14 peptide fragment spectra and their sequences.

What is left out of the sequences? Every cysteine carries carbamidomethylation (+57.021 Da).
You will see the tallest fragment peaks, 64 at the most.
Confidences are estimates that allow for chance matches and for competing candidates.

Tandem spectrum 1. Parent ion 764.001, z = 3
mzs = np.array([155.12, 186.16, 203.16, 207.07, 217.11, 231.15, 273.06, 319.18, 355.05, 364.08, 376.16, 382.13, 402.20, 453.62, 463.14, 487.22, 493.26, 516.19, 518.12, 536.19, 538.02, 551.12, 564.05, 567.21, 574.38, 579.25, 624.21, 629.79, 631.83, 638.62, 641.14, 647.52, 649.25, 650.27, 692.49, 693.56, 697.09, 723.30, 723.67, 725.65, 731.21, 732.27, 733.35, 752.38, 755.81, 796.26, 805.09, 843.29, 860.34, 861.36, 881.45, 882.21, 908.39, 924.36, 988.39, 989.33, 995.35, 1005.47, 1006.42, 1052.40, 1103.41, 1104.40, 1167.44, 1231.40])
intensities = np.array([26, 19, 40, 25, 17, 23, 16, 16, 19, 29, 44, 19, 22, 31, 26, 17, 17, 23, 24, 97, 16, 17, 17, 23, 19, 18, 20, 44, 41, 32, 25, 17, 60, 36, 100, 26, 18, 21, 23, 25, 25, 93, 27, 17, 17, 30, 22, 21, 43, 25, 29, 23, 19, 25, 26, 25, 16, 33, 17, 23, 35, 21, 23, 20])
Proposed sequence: VMSYIESGQQDGAQM[Oxidation]LCGGSR
Assignment confidence: 99%
Bond coverage: 10 of 20; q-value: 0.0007; Precursor neutral mass: 2288.981 Da
Peak labels: {"536.19": "y5+", "649.25": "y6+", "376.16": "y4+", "203.16": "a2+", "796.26": "y7+", "463.14": "b4-H2O+", "924.36": "y8+", "1167.44": "y11+", "231.15": "b2+", "1052.40": "y10+", "723.30": "b6+", "995.35": "y9+ or b9+", "319.18": "y3+"}

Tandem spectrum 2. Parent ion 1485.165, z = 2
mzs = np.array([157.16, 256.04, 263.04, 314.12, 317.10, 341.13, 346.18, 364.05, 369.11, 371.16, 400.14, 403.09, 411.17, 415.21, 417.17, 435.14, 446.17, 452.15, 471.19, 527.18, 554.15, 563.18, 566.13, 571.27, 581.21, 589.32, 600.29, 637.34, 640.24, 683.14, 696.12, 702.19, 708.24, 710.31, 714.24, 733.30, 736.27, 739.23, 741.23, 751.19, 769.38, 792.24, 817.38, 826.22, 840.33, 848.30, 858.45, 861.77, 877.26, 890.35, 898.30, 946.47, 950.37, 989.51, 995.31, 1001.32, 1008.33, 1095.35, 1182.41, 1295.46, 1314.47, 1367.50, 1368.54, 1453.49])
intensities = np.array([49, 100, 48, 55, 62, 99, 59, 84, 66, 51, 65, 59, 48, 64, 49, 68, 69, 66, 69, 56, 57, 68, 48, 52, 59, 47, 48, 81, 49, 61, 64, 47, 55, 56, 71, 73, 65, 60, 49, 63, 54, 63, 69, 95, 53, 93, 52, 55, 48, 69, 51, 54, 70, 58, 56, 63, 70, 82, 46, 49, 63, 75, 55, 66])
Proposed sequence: KMSVTEGDCSSLASECAGYFDTVIAAIS
Assignment confidence: 90%
Bond coverage: 8 of 27; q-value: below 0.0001; Precursor neutral mass: 2968.315 Da
Peak labels: {"848.30": "b8+", "1095.35": "b10+", "733.30": "b7+", "1008.33": "b9+", "446.17": "b4+", "1453.49": "b14+", "1295.46": "b12+", "1182.41": "b11+"}

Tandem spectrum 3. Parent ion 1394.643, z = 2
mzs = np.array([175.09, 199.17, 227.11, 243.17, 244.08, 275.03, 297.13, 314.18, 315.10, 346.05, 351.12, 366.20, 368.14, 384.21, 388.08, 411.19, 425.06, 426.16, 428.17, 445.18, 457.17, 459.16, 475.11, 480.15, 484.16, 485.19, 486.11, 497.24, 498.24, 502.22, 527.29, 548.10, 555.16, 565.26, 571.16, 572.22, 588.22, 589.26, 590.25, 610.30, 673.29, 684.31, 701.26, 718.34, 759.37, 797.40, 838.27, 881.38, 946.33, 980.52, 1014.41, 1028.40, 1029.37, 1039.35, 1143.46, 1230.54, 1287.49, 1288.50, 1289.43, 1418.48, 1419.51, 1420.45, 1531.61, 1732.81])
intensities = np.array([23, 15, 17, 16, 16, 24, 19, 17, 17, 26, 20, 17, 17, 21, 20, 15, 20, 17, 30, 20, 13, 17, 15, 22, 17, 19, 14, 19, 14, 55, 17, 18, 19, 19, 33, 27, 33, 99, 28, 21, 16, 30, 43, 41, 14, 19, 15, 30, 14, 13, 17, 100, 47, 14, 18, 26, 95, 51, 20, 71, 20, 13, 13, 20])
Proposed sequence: IEANCIIQDSLLMGSDFYESPTER
Assignment confidence: 99%
Bond coverage: 16 of 23; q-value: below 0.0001; Precursor neutral mass: 2787.271 Da
Peak labels: {"1028.40": "y8+", "589.26": "y5+", "1287.49": "y11+", "1418.48": "y12+", "502.22": "y4+", "1288.50": "y11+ 13C", "1029.37": "y8+ 13C", "701.26": "b6+", "718.34": "y6+", "571.16": "b5-NH3+", "588.22": "b5+", "428.17": "b4+", "881.38": "y7+", "684.31": "b6-NH3+", "590.25": "y5+ 13C", "1230.54": "y10+", "175.09": "y1+", "1732.81": "a16+", "1419.51": "y12+ 13C", "388.08": "y3-NH3+", "485.19": "y4-NH3+", "297.13": "b3-NH3+", "797.40": "b7-NH3+", "1143.46": "y9+", "314.18": "b3+", "484.16": "y4-H2O+", "243.17": "b2+", "673.29": "a6+", "411.19": "b4-NH3+", "1039.35": "b9-H2O+", "1531.61": "y13+"}

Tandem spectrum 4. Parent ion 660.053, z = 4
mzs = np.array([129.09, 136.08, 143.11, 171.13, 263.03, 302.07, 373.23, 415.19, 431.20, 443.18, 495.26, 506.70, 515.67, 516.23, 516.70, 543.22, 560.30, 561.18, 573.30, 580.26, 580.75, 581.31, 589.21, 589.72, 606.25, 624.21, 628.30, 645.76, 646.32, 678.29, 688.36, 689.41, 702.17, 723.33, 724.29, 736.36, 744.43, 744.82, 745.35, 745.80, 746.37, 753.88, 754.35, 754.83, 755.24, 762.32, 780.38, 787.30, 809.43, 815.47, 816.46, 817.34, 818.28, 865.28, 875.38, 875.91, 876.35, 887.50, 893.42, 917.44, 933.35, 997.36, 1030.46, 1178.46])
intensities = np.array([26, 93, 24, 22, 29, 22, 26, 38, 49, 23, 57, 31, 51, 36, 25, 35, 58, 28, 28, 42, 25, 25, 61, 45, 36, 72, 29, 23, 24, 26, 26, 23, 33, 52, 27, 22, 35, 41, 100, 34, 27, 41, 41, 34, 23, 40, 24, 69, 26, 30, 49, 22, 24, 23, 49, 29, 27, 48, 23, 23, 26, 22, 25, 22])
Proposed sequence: EGIHTQNIHFITDQDTYESNM[Oxidation]K
Assignment confidence: 99%
Bond coverage: 10 of 21; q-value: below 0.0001; Precursor neutral mass: 2636.183 Da
Peak labels: {"136.08": "immonium Y", "624.21": "y5+", "787.30": "y6+", "589.21": "b10++", "495.26": "y4+", "515.67": "b9++", "431.20": "b11+++", "875.38": "b15++", "754.35": "b13++", "762.32": "b7-H2O+", "129.09": "y1-H2O+", "1030.46": "b9+", "780.38": "b7+", "646.32": "b11++", "893.42": "b8+"}

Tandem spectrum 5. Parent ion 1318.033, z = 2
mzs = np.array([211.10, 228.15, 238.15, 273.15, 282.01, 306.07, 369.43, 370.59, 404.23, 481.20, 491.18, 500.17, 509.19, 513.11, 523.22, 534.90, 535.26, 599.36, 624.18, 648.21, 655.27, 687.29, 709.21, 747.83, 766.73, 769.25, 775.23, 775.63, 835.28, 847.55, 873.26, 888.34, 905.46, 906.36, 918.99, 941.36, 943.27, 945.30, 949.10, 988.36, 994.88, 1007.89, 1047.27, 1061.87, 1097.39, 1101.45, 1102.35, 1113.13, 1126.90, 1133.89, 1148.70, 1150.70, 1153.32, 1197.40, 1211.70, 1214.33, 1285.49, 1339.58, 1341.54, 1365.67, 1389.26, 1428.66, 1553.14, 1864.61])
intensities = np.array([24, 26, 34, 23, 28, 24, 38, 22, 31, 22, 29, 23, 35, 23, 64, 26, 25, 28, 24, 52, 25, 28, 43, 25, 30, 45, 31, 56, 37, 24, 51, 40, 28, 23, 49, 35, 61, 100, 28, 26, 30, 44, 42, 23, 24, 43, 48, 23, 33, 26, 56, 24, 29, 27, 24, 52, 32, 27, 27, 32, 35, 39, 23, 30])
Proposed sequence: LDSSNPSADCCTILCSETTGCMR
Assignment confidence: 90%
Bond coverage: 8 of 22; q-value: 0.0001; Precursor neutral mass: 2634.051 Da
Peak labels: {"523.22": "y4+", "1214.33": "y10+", "1101.45": "y9+", "1047.27": "b10+", "1428.66": "y12+", "941.36": "y8+", "1197.40": "y10-NH3+", "655.27": "y11-H2O++", "306.07": "y2+", "211.10": "b2-H2O+", "624.18": "y5+", "500.17": "b5-NH3+"}

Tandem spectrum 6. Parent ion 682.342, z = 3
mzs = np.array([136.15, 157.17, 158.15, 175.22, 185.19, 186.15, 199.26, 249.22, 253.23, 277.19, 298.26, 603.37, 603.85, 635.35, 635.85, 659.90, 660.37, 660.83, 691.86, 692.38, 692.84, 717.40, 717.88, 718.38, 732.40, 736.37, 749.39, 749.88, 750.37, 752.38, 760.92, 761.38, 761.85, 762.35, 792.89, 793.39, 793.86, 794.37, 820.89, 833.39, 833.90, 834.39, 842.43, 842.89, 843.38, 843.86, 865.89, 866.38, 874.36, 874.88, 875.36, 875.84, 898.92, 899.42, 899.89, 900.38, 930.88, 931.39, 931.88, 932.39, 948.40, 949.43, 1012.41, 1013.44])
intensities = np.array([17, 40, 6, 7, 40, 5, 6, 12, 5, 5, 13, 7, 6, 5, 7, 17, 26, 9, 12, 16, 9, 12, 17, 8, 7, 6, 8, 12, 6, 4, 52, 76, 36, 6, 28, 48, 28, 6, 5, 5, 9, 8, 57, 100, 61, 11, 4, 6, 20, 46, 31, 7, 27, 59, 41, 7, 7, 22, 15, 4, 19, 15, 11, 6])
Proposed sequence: ALLYSDITRPGGNM[Oxidation]YTTR
Assignment confidence: 85%
Bond coverage: 7 of 17; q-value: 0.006; Precursor neutral mass: 2044.004 Da
Peak labels: {"874.88": "y15++", "157.17": "a2+", "185.19": "b2+", "792.89": "y14++", "931.39": "y16++", "136.15": "immonium Y", "298.26": "b3+", "691.86": "y12++", "1012.41": "y9+", "749.39": "y13++", "175.22": "y1+", "1013.44": "y9+ 13C"}

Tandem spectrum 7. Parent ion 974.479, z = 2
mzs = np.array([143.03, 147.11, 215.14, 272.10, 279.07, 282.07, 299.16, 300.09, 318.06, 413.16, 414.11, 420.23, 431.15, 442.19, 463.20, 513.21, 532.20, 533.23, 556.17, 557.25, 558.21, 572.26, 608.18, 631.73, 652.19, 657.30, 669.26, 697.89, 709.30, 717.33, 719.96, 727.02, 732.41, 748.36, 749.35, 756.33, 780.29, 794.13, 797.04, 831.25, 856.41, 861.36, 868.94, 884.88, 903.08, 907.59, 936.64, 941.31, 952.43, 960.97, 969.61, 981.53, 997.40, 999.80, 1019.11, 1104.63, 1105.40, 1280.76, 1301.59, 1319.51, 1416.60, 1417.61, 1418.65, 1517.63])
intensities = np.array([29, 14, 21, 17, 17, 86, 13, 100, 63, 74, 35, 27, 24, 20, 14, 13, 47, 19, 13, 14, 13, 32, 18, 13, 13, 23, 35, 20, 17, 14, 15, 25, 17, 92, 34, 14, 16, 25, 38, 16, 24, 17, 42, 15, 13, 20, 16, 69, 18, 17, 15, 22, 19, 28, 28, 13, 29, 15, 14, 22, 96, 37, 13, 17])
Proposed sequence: [Acetyl]-SSTITPSQENISQLSDAK
Assignment confidence: 99%
Bond coverage: 10 of 17; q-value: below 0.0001; Precursor neutral mass: 1946.943 Da
Peak labels: {"300.09": "b3-H2O+", "1416.60": "y13+", "748.36": "y7+", "413.16": "b4-H2O+", "318.06": "b3+", "532.20": "b5+", "1417.61": "y13+ 13C", "749.35": "y7+ 13C", "420.23": "y4+", "431.15": "b4+", "1319.51": "y12+", "533.23": "y5+", "1517.63": "y14+", "709.30": "y13++", "861.36": "y8+", "1301.59": "y12-H2O+", "147.11": "y1+", "1104.63": "y10+"}

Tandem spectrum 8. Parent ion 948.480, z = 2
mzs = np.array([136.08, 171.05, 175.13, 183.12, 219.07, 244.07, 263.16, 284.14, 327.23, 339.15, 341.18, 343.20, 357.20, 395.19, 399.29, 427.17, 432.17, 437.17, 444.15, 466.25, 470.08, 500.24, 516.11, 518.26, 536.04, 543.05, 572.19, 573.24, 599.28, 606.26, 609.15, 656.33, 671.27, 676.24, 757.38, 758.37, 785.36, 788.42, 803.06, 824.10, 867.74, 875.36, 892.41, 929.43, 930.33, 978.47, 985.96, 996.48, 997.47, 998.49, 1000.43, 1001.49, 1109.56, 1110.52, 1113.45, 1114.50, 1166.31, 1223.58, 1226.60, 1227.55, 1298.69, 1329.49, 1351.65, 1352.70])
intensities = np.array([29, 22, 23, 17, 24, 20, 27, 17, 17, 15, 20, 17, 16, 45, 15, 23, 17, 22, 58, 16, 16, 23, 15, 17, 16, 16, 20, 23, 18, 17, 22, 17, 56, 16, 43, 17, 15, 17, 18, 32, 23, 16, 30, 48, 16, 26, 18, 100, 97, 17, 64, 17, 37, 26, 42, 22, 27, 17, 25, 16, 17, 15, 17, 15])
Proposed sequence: DMGQIELLPLDVQPGDR
Assignment confidence: 99%
Bond coverage: 8 of 16; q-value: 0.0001; Precursor neutral mass: 1894.945 Da
Peak labels: {"996.48": "y9+", "444.15": "y4+", "671.27": "y6+", "1109.56": "y10+", "978.47": "y9-H2O+", "219.07": "a2+", "427.17": "y4-NH3+", "175.13": "y1+", "572.19": "y5+", "432.17": "b4+", "1351.65": "y12+", "656.33": "b6-H2O+", "676.24": "y12++", "1352.70": "y12+ 13C"}

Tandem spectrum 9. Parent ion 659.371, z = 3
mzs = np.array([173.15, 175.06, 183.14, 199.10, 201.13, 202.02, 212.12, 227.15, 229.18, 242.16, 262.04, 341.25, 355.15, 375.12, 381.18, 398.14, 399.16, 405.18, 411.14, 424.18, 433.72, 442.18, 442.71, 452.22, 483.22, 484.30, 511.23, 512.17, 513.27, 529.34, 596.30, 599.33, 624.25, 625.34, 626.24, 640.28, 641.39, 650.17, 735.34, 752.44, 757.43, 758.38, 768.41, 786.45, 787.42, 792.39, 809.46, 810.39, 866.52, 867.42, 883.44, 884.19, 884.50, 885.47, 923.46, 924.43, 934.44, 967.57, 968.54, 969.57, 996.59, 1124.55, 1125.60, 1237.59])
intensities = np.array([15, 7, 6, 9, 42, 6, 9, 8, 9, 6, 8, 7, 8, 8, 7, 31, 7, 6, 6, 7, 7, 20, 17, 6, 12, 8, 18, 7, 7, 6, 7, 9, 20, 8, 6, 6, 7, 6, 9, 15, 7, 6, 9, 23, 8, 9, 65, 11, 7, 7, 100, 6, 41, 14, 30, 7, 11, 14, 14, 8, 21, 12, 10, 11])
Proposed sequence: DIPNWILQLPEQQLIR
Assignment confidence: 99%
Bond coverage: 8 of 15; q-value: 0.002; Precursor neutral mass: 1975.091 Da
Peak labels: {"883.44": "y7+", "201.13": "a2+", "786.45": "y6+", "996.59": "y8+", "442.18": "y7++", "511.23": "y4-H2O+", "1124.55": "y9+", "1237.59": "y10+", "1125.60": "y9+ 13C", "768.41": "y6-H2O+", "229.18": "b2+", "787.42": "y6+ 13C", "512.17": "y4-H2O+ 13C", "175.06": "y1+", "529.34": "y4+", "640.28": "y5-NH3+"}

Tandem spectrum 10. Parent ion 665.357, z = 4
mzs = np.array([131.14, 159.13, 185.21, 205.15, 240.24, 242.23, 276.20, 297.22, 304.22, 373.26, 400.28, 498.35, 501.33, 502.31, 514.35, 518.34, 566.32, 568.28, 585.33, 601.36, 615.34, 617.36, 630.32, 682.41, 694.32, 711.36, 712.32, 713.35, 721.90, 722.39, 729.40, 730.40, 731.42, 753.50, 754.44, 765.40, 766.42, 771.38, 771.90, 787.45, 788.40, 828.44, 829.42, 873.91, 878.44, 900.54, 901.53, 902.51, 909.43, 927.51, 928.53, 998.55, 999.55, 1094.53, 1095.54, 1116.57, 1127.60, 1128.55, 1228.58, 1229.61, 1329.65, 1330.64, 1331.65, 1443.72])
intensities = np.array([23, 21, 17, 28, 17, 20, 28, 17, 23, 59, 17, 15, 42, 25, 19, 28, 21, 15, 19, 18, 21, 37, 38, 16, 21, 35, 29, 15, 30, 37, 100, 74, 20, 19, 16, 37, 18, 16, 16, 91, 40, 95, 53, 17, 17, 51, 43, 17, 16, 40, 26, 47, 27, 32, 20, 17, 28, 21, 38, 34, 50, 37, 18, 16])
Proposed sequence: SALQNAGSIAGM[Oxidation]VLTTEAVVVEKPEK
Assignment confidence: 99%
Bond coverage: 17 of 25; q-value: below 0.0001; Precursor neutral mass: 2657.399 Da
Peak labels: {"729.40": "y6+", "828.44": "y7+", "373.26": "y3+", "829.42": "y7+ 13C", "1329.65": "y12+ or b14+", "998.55": "y9+", "501.33": "y4+", "927.51": "y8+", "1228.58": "y11+", "630.32": "y5+", "722.39": "y13++", "711.36": "b8-H2O+ or y6-H2O+", "1229.61": "y11+ 13C", "276.20": "y2+", "1127.60": "y10+", "999.55": "y9+ 13C", "928.53": "y8+ 13C", "131.14": "a2+", "1128.55": "y10+ 13C", "159.13": "b2+", "585.33": "b6+", "514.35": "b5+", "400.28": "b4+", "873.91": "y16++", "909.43": "y17++ or y8-H2O+", "771.90": "y14++", "568.28": "b6-NH3+"}

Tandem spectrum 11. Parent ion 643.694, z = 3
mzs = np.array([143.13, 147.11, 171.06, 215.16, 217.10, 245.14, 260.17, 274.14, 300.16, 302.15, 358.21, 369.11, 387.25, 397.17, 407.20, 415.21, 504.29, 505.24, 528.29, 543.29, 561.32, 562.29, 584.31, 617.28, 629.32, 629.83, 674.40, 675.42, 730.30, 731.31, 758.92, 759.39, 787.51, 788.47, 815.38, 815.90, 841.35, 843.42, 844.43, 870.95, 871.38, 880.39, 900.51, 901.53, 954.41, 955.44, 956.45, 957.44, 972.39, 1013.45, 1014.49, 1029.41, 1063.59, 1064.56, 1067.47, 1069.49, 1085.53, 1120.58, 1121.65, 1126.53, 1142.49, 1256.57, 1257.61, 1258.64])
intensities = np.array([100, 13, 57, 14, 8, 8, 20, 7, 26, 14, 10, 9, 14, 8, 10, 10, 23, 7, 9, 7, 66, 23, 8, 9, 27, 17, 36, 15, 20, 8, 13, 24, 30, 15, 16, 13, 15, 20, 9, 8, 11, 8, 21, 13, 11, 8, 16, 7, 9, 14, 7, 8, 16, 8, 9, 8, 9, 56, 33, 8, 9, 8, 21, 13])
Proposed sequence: GLEIGMAHGYLLLGPFLK
Assignment confidence: 99%
Bond coverage: 15 of 17; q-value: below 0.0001; Precursor neutral mass: 1928.060 Da
Peak labels: {"143.13": "a2+", "561.32": "y5+", "171.06": "b2+", "1120.58": "y10+", "674.40": "y6+", "1121.65": "y10+ 13C", "787.51": "y7+", "629.32": "y11++", "300.16": "b3+", "759.39": "y14++", "504.29": "y4+", "562.29": "y5+ 13C", "1257.61": "y11+", "900.51": "y8+", "730.30": "y13++", "260.17": "y2+", "1063.59": "y9+", "815.38": "y15++", "788.47": "y7+ 13C", "675.42": "y6+ 13C", "1258.64": "y11+ 13C", "147.11": "y1+", "901.53": "y8+ 13C", "407.20": "y3+", "1142.49": "b11+", "880.39": "y16++", "1029.41": "b10+", "1064.56": "y9+ 13C", "870.95": "y16-H2O++", "543.29": "y5-H2O+", "505.24": "y4+ 13C"}

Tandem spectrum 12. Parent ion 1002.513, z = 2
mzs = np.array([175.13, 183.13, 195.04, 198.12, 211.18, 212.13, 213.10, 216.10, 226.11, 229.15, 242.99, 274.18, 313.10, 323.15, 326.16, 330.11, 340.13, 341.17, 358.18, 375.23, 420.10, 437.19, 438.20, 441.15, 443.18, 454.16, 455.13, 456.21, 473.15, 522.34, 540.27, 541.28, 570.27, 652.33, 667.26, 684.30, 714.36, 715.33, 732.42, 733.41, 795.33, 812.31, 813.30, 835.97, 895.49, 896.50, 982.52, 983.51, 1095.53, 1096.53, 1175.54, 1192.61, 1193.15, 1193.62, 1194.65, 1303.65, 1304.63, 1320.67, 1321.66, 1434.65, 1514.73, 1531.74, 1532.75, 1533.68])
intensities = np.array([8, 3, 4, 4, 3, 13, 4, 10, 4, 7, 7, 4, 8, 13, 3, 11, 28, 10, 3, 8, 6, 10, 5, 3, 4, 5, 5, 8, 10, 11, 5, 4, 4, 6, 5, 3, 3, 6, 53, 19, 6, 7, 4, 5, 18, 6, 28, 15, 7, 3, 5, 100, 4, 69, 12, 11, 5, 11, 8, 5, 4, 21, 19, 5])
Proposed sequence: [Acetyl]-TSQNPNQPISYPIFTVR
Assignment confidence: 99%
Bond coverage: 12 of 16; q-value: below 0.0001; Precursor neutral mass: 2003.011 Da
Peak labels: {"1192.61": "y10+", "732.42": "y6+", "982.52": "y8+", "1531.74": "y13+", "733.41": "y6+ 13C", "1532.75": "y13+ 13C", "895.49": "y7+", "983.51": "y8+ 13C", "1320.67": "y11+", "522.34": "y4+", "1303.65": "y11-NH3+", "473.15": "b4+", "375.23": "y3+", "175.13": "y1+", "1321.66": "y11+ 13C", "456.21": "b4-NH3+", "812.31": "b7+", "1095.53": "y9+", "715.33": "y6-NH3+", "795.33": "b7-NH3+", "896.50": "y7+ 13C", "1434.65": "y12+", "1304.63": "y11-NH3+ 13C", "667.26": "b6-NH3+", "1175.54": "y10-NH3+", "570.27": "b5+", "274.18": "y2+", "813.30": "b7+ 13C", "1514.73": "y13-NH3+", "684.30": "b6+", "714.36": "y6-H2O+", "1096.53": "y9+ 13C", "358.18": "y3-NH3+"}

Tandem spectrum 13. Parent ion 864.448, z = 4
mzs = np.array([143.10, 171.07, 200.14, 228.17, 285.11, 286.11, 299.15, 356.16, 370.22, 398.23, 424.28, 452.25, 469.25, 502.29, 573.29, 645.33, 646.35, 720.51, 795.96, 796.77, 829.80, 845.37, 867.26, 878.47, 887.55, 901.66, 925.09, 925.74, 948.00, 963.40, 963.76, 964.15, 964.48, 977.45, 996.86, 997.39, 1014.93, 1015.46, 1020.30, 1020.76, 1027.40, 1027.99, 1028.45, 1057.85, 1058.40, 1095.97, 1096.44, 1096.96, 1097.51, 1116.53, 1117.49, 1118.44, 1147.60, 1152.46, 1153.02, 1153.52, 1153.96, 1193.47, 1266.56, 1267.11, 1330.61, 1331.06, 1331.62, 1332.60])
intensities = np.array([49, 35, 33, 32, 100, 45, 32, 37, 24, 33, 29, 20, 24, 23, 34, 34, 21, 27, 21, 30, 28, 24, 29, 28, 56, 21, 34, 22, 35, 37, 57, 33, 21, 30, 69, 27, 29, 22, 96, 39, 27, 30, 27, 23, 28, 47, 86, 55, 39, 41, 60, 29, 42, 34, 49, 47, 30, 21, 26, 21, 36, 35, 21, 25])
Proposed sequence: GINLAVDLGANIIHCAACRPNQTGIGHEILEK
Assignment confidence: 90%
Bond coverage: 13 of 31; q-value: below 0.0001; Precursor neutral mass: 3453.763 Da
Peak labels: {"285.11": "b3+", "1153.02": "y20++", "143.10": "a2+", "1095.97": "y19++", "1116.53": "b21++", "963.40": "y26+++", "1330.61": "y24++", "171.07": "b2+", "925.09": "y25+++", "398.23": "b4+", "1027.99": "y18++", "977.45": "y9-H2O+", "1266.56": "y22++", "370.22": "a4+", "469.25": "b5+", "502.29": "y4+", "1057.85": "y29+++", "452.25": "b5-NH3+"}

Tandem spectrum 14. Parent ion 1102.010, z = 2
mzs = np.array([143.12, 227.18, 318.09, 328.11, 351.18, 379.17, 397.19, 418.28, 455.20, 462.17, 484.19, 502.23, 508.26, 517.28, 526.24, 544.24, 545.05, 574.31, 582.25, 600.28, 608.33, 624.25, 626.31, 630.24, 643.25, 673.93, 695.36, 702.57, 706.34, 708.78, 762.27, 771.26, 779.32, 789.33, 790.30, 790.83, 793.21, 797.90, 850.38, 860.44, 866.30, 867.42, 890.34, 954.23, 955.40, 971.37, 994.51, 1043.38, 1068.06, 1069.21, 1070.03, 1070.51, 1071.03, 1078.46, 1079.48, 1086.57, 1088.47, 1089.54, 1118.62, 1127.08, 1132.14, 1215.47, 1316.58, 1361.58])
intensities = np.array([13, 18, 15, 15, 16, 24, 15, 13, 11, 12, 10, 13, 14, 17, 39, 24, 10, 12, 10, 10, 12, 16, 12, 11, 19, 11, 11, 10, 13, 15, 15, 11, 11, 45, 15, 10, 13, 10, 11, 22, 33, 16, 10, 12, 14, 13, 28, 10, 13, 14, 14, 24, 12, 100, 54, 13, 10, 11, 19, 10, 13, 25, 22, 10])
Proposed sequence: [Gln->pyro-Glu]-QPAVM[Oxidation]VDFTHPDSVYENVR
Assignment confidence: 99%
Bond coverage: 8 of 18; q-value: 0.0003; Precursor neutral mass: 2202.005 Da
Peak labels: {"1078.46": "y9+", "1079.48": "y9+ 13C", "526.24": "b5+", "866.30": "y7+", "1215.47": "y10+", "379.17": "b4+", "1316.58": "y11+", "517.28": "y4+", "867.42": "y7+ 13C", "351.18": "a4+", "762.27": "b14++ or y6-NH3+", "508.26": "b5-H2O+", "971.37": "b9-NH3+", "608.33": "b6-NH3+ or y10++", "779.32": "y6+"}

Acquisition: Sample organism: Trichodesmium erythraeum IMS101. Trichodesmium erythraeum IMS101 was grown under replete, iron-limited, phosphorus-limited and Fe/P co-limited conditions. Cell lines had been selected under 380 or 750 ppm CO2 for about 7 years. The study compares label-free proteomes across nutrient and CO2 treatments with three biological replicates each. Sample conditions: strain: IMS101. Proteolysis was carried out with trypsin. The instrument used was Orbitrap Fusion. The fragment scans are low resolution (about ±0.5 m/z).